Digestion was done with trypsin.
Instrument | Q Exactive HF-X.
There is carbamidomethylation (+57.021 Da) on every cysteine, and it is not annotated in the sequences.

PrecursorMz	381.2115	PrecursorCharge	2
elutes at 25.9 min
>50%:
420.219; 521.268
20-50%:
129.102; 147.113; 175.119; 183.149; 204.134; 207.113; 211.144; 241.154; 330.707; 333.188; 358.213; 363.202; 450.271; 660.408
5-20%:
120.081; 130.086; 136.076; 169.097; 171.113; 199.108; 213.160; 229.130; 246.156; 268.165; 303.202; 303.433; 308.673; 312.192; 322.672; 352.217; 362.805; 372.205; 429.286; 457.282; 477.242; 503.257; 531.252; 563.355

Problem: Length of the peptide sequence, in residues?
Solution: The peptide has 7 residues.

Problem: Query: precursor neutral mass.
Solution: Subtract 1.00728 from the m/z and multiply the result by 2: 760.408 Da.

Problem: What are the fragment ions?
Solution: 175.119 y1, 246.156 y2, 333.188 y3, 420.219 y4, 521.268 y5, 241.154 b2, 229.130 y2-NH3, 503.257 y5-H2O, 213.160 a2, 372.205 precursor-H2O++

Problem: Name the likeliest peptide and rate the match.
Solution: (ac)-VVTSSAR
Probability correct: 99%
Looks chimeric with: TPLGVFK (2+, m/z 381.23): 147.113 y1, 199.108 b2, 312.192 b3, 450.271 y4, 563.355 y5, 660.408 y6